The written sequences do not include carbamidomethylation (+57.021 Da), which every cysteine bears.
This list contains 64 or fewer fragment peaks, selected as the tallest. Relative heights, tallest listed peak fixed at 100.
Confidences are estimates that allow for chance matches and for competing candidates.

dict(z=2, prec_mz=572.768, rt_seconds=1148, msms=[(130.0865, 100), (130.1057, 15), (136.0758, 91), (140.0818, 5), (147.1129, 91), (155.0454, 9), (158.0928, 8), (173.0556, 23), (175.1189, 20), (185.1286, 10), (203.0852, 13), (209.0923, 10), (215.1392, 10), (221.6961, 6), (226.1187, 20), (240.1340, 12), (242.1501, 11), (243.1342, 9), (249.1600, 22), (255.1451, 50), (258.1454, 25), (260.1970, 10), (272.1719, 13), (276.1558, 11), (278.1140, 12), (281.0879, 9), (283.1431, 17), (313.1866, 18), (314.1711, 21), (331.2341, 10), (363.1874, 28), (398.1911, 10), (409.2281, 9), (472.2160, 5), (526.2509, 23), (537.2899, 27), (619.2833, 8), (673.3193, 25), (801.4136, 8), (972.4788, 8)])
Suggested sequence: GN[Deamidated]GNKFYSEK - 98%
Explained intensity: 55%
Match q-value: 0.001
From protein: Protein AMBP (AMBP, A0A5F5PEG5)
Position in protein: 322-331
Peak annotations: 147.1129 y1, 276.1558 y2, 363.1874 y3, 526.2509 y4, 673.3193 y5, 801.4136 y6, 972.4788 y8, 173.0556 b2, 472.2160 b5, 619.2833 b6, 130.0865 y1-NH3, 258.1454 y2-H2O, 155.0454 b2-H2O, 136.0758 Y immonium

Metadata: Origin (species): Equus caballus. The peptides come from proteins digested with trypsin. Instrument = Q Exactive.